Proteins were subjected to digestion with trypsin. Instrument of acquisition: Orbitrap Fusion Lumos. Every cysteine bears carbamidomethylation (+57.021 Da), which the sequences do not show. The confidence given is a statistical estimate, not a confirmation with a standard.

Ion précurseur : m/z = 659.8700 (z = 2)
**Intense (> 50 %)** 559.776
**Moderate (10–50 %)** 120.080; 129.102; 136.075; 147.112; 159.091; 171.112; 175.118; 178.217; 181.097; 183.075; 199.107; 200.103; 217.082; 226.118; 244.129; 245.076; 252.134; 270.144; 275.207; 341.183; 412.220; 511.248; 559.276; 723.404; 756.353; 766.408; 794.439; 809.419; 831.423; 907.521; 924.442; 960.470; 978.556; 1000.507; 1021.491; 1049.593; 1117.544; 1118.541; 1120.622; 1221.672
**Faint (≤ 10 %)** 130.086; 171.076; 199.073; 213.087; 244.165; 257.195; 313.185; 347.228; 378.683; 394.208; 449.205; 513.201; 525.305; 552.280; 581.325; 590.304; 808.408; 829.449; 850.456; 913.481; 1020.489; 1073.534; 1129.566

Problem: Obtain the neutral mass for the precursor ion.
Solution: Neutral mass = 2 × (m/z − 1.00728) = 1317.725 Da.

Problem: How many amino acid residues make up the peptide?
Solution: Number of residues: 13.

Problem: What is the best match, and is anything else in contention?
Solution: PTAAAIAYGLDKK, probability 99%

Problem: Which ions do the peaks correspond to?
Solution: 147.112 y1 +K | 275.207 y2 +K | 723.404 y6 | 794.439 y7 +A | 907.521 y8 +I | 978.556 y9 +A | 1049.593 y10 +A | 1120.622 y11 +A | 1221.672 y12 +T | 199.107 b2 +PT | 270.144 b3 +A | 341.183 b4 +A | 412.220 b5 +A | 525.305 b6 +I | 129.102 y1-H2O | 130.086 y1-NH3 | 257.195 y2-H2O | 181.097 b2-H2O | 252.134 b3-H2O | 394.208 b5-H2O | 171.112 a2 | 313.185 a4 | 244.129 DK internal | 449.205 YGLD internal | 136.075 immonium Y